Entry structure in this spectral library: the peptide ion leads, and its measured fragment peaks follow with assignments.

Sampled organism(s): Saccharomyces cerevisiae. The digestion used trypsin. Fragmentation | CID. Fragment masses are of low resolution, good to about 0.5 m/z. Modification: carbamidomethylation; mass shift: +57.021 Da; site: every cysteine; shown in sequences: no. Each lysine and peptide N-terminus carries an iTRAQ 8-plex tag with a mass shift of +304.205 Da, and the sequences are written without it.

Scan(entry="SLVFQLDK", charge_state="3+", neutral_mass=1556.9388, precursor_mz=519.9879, MZ=[276.03, 340.16, 376.13, 384.55, 388.18, 395.27, 404.27, 440.24, 450.32, 451.26, 452.17, 468.98, 477.80, 488.25, 496.02, 496.78, 498.10, 504.15, 508.05, 513.82, 548.25, 554.27, 565.43, 566.40, 603.14, 604.36, 605.48, 679.31, 680.34, 751.46, 879.46, 880.53], intensity=[6, 6, 12, 1, 1, 2, 7, 23, 1, 11, 1, 2, 6, 3, 3, 100, 2, 2, 1, 2, 2, 13, 5, 49, 1, 14, 2, 12, 2, 5, 7, 2], assignment=["", "y3++", "b4++", "", "", "", "y4++", "b5++", "", "y1", "y1 iso1", "", "y5++", "", "", "b6++", "", "", "", "", "", "b7++", "", "y2", "", "b3", "b3 iso1", "y3", "y3 iso1", "b4", "b5", "b5 iso1"])
P(correct): 99%

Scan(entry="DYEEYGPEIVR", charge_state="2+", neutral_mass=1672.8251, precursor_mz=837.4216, MZ=[305.40, 387.09, 420.17, 583.14, 613.10, 635.54, 662.70, 670.62, 711.93, 786.74, 803.64, 807.16, 815.93, 819.28, 865.39, 870.82, 899.72, 944.10, 1004.43, 1014.60, 1030.17, 1061.46, 1091.27, 1098.52, 1157.47, 1160.37, 1254.56, 1256.80, 1287.30, 1400.54, 1499.69, 1500.51, 1512.81, 1513.57, 1514.60, 1515.64, 1516.54, 1517.52, 1518.58, 1519.52], intensity=[10, 12, 26, 14, 14, 9, 20, 23, 32, 12, 11, 22, 16, 20, 11, 21, 13, 23, 26, 12, 13, 21, 10, 17, 14, 9, 100, 25, 16, 14, 16, 12, 19, 55, 28, 31, 40, 54, 58, 56], assignment=["", "y3", "b1", "b2", "", "", "", "", "", "", "", "", "", "", "", "", "", "", "b5", "", "", "b6", "", "", "", "", "y10", "", "", "b9", "b10", "b10 iso1", "", "", "", "", "", "", "", ""])
P(correct): 99%

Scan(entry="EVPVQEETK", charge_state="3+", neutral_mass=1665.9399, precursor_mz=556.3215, MZ=[241.04, 258.10, 259.02, 315.67, 325.09, 360.00, 365.17, 387.08, 387.87, 396.73, 405.60, 429.26, 434.21, 450.17, 451.22, 452.22, 454.17, 460.71, 469.76, 493.80, 532.23, 533.23, 534.27, 535.05, 544.31, 550.38, 552.25, 567.69, 583.20, 599.87, 608.04, 608.79, 609.67, 681.42, 729.34, 730.37, 810.34, 857.50, 858.78, 986.34], intensity=[1, 2, 3, 4, 2, 2, 4, 3, 4, 4, 6, 10, 1, 3, 36, 4, 2, 4, 9, 30, 2, 16, 3, 1, 22, 100, 10, 3, 4, 2, 2, 59, 4, 6, 14, 2, 3, 12, 2, 2], assignment=["", "", "", "", "", "", "b4++", "", "", "y4-H2O++", "y4++", "b5++", "b1", "", "y1", "y1 iso1", "", "y5-H2O++", "y5++", "b6++", "", "b2", "", "", "", "p-H2O+++", "y2", "y7++", "", "b8-H2O++", "", "b8++", "", "y3", "b4", "b4 iso1", "y4", "b5", "", ""])
P(correct): 99%

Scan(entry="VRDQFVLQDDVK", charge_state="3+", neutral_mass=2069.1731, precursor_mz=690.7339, MZ=[349.97, 451.15, 475.41, 506.76, 515.82, 525.16, 550.28, 565.24, 578.15, 581.69, 588.31, 614.80, 645.87, 649.20, 665.30, 681.89, 703.34, 732.43, 761.01, 780.45, 810.19, 816.43, 908.36, 921.29, 946.82, 949.49, 955.41, 956.74, 957.47, 958.33, 1021.57, 1030.66, 1049.57, 1151.66, 1219.68, 1220.62, 1223.74, 1224.80, 1225.84, 1226.66], intensity=[10, 68, 9, 10, 18, 21, 56, 20, 10, 28, 11, 32, 45, 20, 34, 13, 45, 23, 100, 26, 25, 18, 12, 13, 9, 9, 76, 30, 49, 65, 10, 23, 9, 10, 11, 16, 14, 15, 22, 15], assignment=["", "y1", "", "", "", "b6++", "y2", "", "", "b7++", "", "", "b8++", "", "y3", "", "b9++", "", "b10++", "y4", "b11++", "", "y5", "", "", "", "", "", "", "", "y6", "", "b6", "", "", "", "", "", "", ""])
P(correct): 99%